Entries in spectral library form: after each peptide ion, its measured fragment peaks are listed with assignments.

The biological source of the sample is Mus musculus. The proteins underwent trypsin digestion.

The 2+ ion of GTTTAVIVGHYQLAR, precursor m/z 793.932
256.13(3) 308.15(2) 359.17(5) 387.19(3)
388.18(2) 396.19(6) 414.19(4) 432.21(7)[b5]
468.24(2) 478.23(2) 483.25(2) 487.30(4)[y4]
495.25(6) 503.28(2) 513.27(6)[b6-H2O] 518.72(2)
527.29(2) 533.35(2) 539.80(2) 542.29(3)
545.29(2) 555.31(2) 578.33(2)[y10^2] 579.33(3)
585.33(2) 613.31(3) 613.84(2) 616.71(1)
623.77(2) 626.35(10)[b7-H2O] 643.38(4) 644.35(2)
644.37(3)[b7] 650.33(3) 650.36(6)[y5] 670.33(3)
696.89(3) 707.42(3) 713.40(2) 713.44(2)
714.90(6)[y13^2] 725.43(3)[b8-H2O] 748.36(3) 757.85(2)
770.40(4)[y6-NH3] 775.89(2) 782.44(2)[b9-H2O] 787.42(5)[y6]
796.46(2) 798.88(2) 799.98(1) 802.46(2)
844.44(17)[y7] 846.79(2) 943.51(18)[y8] 945.51(1)
946.13(2) 965.47(2) 1056.58(13)[y9] 1155.67(3)[y10]
1158.67(2) 1226.67(2) 1327.74(3)[y12] 1586.86(100)[prec]
ID confidence: 0.99